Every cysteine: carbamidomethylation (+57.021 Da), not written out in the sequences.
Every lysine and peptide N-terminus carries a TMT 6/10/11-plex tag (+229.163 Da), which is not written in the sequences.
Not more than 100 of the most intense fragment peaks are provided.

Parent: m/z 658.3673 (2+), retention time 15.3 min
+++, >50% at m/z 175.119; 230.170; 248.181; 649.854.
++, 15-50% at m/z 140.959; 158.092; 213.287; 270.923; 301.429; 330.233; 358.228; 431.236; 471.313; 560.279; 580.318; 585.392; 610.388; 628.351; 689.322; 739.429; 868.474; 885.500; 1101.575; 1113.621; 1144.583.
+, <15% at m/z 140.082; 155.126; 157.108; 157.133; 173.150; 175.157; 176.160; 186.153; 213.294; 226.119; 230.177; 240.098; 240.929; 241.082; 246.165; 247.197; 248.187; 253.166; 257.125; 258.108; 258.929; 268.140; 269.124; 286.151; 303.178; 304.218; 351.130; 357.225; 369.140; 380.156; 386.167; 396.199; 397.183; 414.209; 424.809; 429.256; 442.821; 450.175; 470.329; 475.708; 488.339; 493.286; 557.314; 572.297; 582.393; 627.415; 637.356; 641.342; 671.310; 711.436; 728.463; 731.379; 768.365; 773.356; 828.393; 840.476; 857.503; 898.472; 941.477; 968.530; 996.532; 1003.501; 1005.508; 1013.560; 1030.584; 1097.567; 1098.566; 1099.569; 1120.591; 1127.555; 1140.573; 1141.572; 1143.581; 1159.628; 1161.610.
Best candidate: QLREEQQR
Estimated probability: 0.99
Modified residues: only the fixed ones
Elemental formula: C51[13C]4H95N18[15N]O18
Monoisotopic mass: 1314.7207 Da
Source protein: Plectin (Plec, Q9QXS1)
Residues: 2674-2681
Protein's organism: Mus musculus
Measured neutral mass: 1314.720 Da
Residues the ladder does not order: none
Peak identities:
157.108  y1-H2O
158.092  y1-NH3
175.119  y1
230.170  cleaved tag
286.151  y2-NH3
303.178  y2
330.233  a1
358.228  b1
386.167  internal-EQQ
414.209  y3-NH3
431.236  y3
471.313  b2
560.279  y4
610.388  b3-NH3
627.415  b3
649.854  precursor-NH3++
671.310  y5-H2O
689.322  y5
739.429  b4-NH3
828.393  y6-NH3
857.503  a5
868.474  b5-NH3
885.500  b5
941.477  y7-NH3
996.532  b6-NH3
1013.560  b6

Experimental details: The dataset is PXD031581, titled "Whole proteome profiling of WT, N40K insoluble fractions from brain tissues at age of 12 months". The sample analysed here came from Mus musculus. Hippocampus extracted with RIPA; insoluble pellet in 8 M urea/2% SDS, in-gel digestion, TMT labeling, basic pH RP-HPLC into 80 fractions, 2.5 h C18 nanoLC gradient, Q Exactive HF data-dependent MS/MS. Conditions of this sample: run type: fraction series; material: hippocampus; time: 12 months of age; extract: RIPA-insoluble fraction (8 M urea, 2% SDS); tmt mix: wild type and N40K transgenic; fraction: 25. For digestion, trypsin was used. The measurements used Q Exactive HF as the mass spectrometer and HCD for fragmentation.